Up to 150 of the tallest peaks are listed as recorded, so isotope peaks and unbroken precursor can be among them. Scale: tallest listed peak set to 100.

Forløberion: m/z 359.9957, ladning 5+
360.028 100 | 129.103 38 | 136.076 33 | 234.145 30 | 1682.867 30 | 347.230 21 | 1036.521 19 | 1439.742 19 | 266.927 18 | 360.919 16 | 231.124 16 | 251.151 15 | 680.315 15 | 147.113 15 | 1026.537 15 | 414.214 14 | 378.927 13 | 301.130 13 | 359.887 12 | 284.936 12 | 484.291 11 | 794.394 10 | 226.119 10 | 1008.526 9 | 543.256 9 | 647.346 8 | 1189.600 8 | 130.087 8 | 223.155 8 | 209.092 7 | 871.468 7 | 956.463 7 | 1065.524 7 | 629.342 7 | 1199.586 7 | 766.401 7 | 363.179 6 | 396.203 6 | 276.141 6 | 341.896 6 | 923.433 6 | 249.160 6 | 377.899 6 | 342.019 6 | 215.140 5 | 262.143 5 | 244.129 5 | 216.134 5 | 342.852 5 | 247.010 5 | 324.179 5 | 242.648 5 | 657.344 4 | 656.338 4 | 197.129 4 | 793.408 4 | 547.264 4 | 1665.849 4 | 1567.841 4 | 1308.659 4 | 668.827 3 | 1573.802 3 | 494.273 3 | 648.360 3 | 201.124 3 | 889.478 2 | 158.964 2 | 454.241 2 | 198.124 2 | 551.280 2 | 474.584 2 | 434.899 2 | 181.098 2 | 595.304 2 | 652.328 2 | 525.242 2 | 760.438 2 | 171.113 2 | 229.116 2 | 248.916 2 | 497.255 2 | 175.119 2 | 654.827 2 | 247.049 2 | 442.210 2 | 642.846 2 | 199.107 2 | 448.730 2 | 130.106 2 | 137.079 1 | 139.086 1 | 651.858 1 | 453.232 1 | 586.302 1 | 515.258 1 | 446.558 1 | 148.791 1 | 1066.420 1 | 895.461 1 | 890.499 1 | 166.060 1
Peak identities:
y1+	147.113
y2+	234.145
y3+	347.230
y4+	484.291
y4++	242.648
y5+	647.346
y5++	324.179
y6+	760.438
y7+	889.478
y8+	1026.537
y8+++	342.852
y9+	1189.600
y9++	595.304
y10+++	434.899
y11+	1439.742
y12+	1567.841
y13+	1682.867
b2+	229.116
b4+	494.273
b7++	454.241
b8+	1036.521
y1-H2O+	129.103
y1-NH3+	130.087
y2-H2O+	216.134
y5-H2O+	629.342
y7-H2O+	871.468
y8-H2O+	1008.526
y9-H2O++	586.302
y10-H2O++	642.846
y13-NH3+	1665.849
a2+	201.124
int. HL-CO	223.155
int. DK	244.129
int. HL	251.151
int. YH	301.130
int. HLY	414.214
int. LYHE	543.256
immonium Y	136.076
y1-H2O+ iso1	130.106
immonium Y iso1	137.079
Call: IDKHLYHELYHLSK
Chance of being right: 99%
Alternatives: none
Calculated mass: 1794.9417 Da
Share of listed intensity explained: 50%
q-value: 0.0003
Organism: Verticillium dahliae
Neutral mass: 1794.942 Da
Order taken from the database: none

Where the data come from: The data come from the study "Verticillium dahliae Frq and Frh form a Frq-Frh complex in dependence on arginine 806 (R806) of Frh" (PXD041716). Sample: Verticillium dahliae JR2. Protease for the digest: trypsin. The measurements were made on Q Exactive HF. Charge deconvolution was applied to those fragments whose charge was readable.